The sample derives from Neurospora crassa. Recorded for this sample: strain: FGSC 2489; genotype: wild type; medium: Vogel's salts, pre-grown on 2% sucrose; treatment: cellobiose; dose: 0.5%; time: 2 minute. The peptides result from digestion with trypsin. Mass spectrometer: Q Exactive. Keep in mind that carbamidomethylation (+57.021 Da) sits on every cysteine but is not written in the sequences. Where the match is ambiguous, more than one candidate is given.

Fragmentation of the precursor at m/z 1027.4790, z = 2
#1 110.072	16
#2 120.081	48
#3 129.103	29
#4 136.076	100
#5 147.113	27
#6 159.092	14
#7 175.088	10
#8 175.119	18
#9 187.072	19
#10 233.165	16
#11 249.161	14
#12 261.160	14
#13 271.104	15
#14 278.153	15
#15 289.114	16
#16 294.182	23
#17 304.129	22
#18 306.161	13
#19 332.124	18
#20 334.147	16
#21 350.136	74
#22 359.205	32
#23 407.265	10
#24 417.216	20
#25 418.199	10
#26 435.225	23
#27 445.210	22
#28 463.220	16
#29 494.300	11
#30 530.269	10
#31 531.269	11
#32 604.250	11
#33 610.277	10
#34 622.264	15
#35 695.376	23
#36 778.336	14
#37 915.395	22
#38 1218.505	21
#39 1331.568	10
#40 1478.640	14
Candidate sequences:
1. EGYILFITSDHGNAEEMK (secure)
PTMs: none
Molecular formula: C90H136N22O31S
Theoretical neutral mass: 2052.9463 Da
Mass error: -1.4 ppm
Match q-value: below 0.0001
Protein: 2,3-bisphosphoglycerate-independent phosphoglycerate mutase (emp-6, Q7S5B2)
Residues: 439-456
Precursor neutral mass: 2052.943 Da
Identified fragments:
ion	m/z
immonium H	110.072
immonium F	120.081
y1-H2O+	129.103
immonium Y	136.076
y1+	147.113
b2+	187.072
int. LF-CO	233.165
int. LF	261.160
y2+	278.153
b3-H2O+	332.124
b3+	350.136
a4+	435.225
b4-H2O+	445.210
b4+	463.220
y7+	778.336
y8+	915.395
y11+	1218.505
y12+	1331.568
y13+	1478.640